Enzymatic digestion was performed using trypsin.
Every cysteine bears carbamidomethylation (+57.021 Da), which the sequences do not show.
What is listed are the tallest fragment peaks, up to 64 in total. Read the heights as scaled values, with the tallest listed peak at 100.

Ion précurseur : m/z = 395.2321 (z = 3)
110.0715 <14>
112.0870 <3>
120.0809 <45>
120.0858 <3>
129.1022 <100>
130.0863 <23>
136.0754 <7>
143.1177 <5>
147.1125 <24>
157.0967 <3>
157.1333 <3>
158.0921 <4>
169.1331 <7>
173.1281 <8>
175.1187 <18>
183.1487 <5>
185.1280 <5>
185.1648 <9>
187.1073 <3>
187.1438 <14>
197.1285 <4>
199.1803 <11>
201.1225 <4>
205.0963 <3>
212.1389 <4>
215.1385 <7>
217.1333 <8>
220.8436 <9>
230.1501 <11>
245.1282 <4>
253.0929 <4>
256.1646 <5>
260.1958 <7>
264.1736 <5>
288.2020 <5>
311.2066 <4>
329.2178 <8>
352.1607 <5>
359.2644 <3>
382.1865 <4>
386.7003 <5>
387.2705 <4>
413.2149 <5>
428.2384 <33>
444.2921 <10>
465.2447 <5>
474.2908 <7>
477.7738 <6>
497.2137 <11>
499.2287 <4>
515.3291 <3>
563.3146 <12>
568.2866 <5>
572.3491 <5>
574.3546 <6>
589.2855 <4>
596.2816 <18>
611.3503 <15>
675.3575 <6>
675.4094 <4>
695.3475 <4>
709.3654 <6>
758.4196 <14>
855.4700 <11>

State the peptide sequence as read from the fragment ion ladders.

The precursor sits at m/z 395.2321 with charge 3+, so the neutral mass is 1182.674 Da.

Series: y; read from: C-terminus; start: water plus a proton (19.018):
y1 147.1125: +128.0947 = K
y2 260.1958: +113.0833 = L/I
y3 359.2644: +99.0686 = V
y4 474.2908: +115.0264 = possibly D
y5 611.3503: +137.0595 = H
y6 758.4196: +147.0693 = F
y7 855.4700: +97.0504 = P
Subtract the last y ion from the whole peptide (MH+): 328.21 = a gap of unknown composition

b series, reading in from the N-terminus, initial value a proton (1.007):
b2 230.1501: +229.1428 = a mass that would fit K + T
b3 329.2178: +99.0677 = V

That gives (229.1428 Da)VPFH(115.0264 Da)VLK; these steps do not settle the rest. Mass does not tell L from I, so L stands for either.

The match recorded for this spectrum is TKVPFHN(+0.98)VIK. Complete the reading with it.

229.1428: TK, 229.143 by calculation
115.0264: N(+0.98), 115.027 by calculation
Its calculated mass is 1182.676 Da, and the precursor gives 1182.674.

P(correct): 99%
Explained peaks: immonium H (110.0715); immonium F (120.0809); y1-H2O (129.1022); y1-NH3 (130.0863); y1 (147.1125); b2-H2O (212.1389); b2 (230.1501); y2 (260.1958); b3-H2O (311.2066); b3 (329.2178); int HN(+0.98)V (352.1607); y3 (359.2644); int PFH (382.1865); b7 2+ (413.2149); y7 2+ (428.2384); int HN(+0.98)VI (465.2447); y4 (474.2908); y8 2+ (477.7738); int PFHN(+0.98) (497.2137); int FHN(+0.98)V (499.2287); int PFHN(+0.98)V (596.2816); y5 (611.3503); int PFHN(+0.98)VI (709.3654); y6 (758.4196); y7 (855.4700)